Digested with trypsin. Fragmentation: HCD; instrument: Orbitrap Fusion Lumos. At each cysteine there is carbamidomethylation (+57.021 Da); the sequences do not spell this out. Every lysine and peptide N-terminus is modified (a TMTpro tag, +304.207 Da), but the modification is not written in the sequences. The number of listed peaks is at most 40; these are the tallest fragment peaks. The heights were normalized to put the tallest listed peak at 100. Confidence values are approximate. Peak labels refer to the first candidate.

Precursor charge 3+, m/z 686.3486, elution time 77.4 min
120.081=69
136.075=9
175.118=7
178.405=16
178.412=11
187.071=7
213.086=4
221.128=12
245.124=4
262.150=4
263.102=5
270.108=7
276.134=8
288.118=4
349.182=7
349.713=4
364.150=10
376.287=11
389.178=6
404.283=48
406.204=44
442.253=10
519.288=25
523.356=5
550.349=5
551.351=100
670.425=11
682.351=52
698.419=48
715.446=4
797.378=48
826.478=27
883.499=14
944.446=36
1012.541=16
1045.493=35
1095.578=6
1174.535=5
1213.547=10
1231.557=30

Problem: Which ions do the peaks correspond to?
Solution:
175.118 y1
262.150 y2
349.182 y3
406.204 y4
519.288 y5
682.351 y6
797.378 y7
944.446 y8
1045.493 y9
1174.535 y10
1231.557 y11
404.283 b1
551.351 b2
698.419 b3
826.478 b4
883.499 b5
1012.541 b6
245.124 y2-NH3
389.178 y4-NH3
1213.547 y11-H2O
1095.578 b7-H2O
376.287 a1
523.356 a2
670.425 a3
187.071 GE internal
263.102 FD internal
270.108 GET-H2O internal
276.134 FQ internal
288.118 GET internal
364.150 TFD internal
120.081 F immonium
136.075 Y immonium

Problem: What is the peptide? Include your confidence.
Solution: VFFQGETFDYIGSSR (confidence 99%)

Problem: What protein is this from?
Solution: Nicastrin (NCSTN, Q92542), residues 328 to 342.

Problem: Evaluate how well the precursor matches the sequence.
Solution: Theory gives m/z 686.3482; the error is then +0.6 ppm.

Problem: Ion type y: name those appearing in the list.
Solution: y1, y2, y3, y4, y5, y6, y7, y8, y9, y10 and y11.